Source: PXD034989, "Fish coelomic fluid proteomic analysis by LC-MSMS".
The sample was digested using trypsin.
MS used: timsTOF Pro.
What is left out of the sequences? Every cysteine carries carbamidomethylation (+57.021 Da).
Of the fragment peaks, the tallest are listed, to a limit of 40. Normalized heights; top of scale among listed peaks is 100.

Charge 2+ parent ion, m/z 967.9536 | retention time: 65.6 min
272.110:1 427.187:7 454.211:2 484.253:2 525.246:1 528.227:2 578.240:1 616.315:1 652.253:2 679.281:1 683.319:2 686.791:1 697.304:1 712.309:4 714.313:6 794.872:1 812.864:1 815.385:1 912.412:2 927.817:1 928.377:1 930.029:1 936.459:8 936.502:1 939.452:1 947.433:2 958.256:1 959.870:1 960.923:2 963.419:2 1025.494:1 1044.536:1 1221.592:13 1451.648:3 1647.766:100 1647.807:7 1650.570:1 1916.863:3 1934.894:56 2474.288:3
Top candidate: WTPVDDPTSPGVTGAFCK, good
Modified residues: only the fixed ones
Chemical formula: C86H127N21O28S
Mass error: +2.4 ppm
Matched intensity: 77%
Cleavages seen: 8 of 17
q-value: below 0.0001
Precursor neutral mass: 1933.893 Da
Stretches of unproven order: W1-T2, P3-V4, P7-T8, P10-V12, T13-G14, F16-K18
Fragment ions:
m/z 454.211: y3
m/z 525.246: y4
m/z 683.319: y6
m/z 936.459: y9
m/z 1221.592: y12
m/z 1451.648: y14
m/z 1647.766: y16
m/z 484.253: b4
m/z 714.313: b6
m/z 912.412: b8
m/z 815.385: y16-H2O++
m/z 1934.894: precursor